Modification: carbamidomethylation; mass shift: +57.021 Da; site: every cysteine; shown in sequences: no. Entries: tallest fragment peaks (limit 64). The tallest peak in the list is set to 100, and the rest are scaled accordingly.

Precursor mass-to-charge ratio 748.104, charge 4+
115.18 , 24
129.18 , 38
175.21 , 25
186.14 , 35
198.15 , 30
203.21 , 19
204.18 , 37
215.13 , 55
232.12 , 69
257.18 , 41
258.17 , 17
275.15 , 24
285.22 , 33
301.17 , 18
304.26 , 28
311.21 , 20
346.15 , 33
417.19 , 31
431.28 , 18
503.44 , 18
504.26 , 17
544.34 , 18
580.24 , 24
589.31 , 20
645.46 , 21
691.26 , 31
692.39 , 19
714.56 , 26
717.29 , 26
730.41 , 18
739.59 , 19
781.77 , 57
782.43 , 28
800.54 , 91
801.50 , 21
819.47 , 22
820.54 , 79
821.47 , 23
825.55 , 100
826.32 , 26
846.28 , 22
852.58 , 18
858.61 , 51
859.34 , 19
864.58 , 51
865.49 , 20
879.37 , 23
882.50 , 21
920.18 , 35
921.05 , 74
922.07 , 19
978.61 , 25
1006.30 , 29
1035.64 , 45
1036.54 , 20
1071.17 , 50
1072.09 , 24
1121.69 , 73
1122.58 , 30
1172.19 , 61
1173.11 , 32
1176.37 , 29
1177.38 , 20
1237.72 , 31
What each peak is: {"175.21": "y1+ +R", "304.26": "y2+ +E", "580.24": "y4+ +FE", "717.29": "y5+ +H", "846.28": "y6+ +E", "1006.30": "y7+ +C", "1176.37": "y9+ +GL", "645.46": "y10++ +L", "800.54": "y13++ +PNV", "864.58": "y14++ +K", "921.05": "y15++ +I", "978.61": "y16++ +D", "1035.64": "y17++ +N", "1071.17": "y18++ +A", "714.56": "y18+++", "1121.69": "y19++ +T", "1172.19": "y20++ +T", "781.77": "y20+++", "1237.72": "y21++ +M", "825.55": "y21+++", "858.61": "y22+++ +V", "882.50": "y23+++ +A", "232.12": "b2+ +AC", "346.15": "b4+ +GG", "417.19": "b5+ +A", "730.41": "b8-H2O+", "204.18": "a2+", "920.18": "y25+++ or b10+", "1177.38": "y9+ iso1"}
Ranked matches:
#1 ACGGAVMTTANDIKPNVLGLCEHFEER 99%
Modified residues: only the fixed ones | Elemental formula: C125H201N37O42S3 | Matched intensity: 57% | Bond coverage: 20 of 26 | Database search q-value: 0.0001 | Protein match: T-complex protein 1 subunit eta (CCT7, Q9VHL2) | Location: 324-350 | Taxon: Drosophila melanogaster

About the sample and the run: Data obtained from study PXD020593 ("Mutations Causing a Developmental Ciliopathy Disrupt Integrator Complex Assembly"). The study's record names Drosophila melanogaster and Homo sapiens. Conditions of this sample: strain: S2. Digestion of the proteins employed trypsin. The experiment used Orbitrap Fusion as its mass spectrometer. MS2 resolution: low (0.5 m/z tolerance).